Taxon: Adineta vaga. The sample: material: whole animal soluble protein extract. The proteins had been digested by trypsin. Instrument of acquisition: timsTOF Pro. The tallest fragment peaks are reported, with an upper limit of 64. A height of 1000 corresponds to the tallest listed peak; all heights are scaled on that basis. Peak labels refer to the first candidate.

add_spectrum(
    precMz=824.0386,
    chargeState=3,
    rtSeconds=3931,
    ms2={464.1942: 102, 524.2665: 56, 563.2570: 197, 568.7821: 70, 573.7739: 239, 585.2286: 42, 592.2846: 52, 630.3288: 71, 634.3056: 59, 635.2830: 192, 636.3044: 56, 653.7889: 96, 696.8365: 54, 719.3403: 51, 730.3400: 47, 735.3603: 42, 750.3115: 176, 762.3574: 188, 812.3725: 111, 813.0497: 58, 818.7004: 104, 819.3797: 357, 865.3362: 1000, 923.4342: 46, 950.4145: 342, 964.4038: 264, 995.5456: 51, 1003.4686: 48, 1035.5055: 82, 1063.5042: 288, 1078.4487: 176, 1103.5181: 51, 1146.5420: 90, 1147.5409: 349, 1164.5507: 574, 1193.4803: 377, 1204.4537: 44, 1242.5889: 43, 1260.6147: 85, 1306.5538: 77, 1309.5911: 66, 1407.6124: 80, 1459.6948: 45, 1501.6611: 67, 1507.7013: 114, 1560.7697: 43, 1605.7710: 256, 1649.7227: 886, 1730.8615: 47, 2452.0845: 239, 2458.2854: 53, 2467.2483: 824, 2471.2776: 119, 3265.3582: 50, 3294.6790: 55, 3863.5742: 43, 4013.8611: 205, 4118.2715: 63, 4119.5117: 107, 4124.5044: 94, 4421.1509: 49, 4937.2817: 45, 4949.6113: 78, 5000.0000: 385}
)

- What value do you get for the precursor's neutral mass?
  Taking the proton mass 1.00728 off the m/z and then multiplying by 3 gives 2469.094 Da.

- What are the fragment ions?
  464.1942: b3; 563.2570: b4; 573.7739: b10-H2O(2+); 634.3056: b5; 635.2830: y5; 653.7889: y11(2+); 696.8365: b12(2+); 750.3115: y6; 762.3574: b6; 819.3797: b7; 865.3362: y7; 950.4145: b8; 964.4038: y8; 1035.5055: a9; 1063.5042: b9; 1078.4487: y9; 1146.5420: b10-H2O; 1164.5507: b10; 1193.4803: y10; 1260.6147: b11-NH3; 1306.5538: y11; 1407.6124: y12; 1605.7710: b14

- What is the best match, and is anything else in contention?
  YHYVAQGMLTIDNVDDAEEMR
Probability: 0.99

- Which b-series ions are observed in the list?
  b3, b4, b5, b6, b7, b8, b9, b10, b12 and b14.

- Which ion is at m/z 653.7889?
  That peak, m/z 653.7889, is y11(2+): the last 11 residues (IDNVDDAEEMR), charge 2+.

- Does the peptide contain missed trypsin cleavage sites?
  None.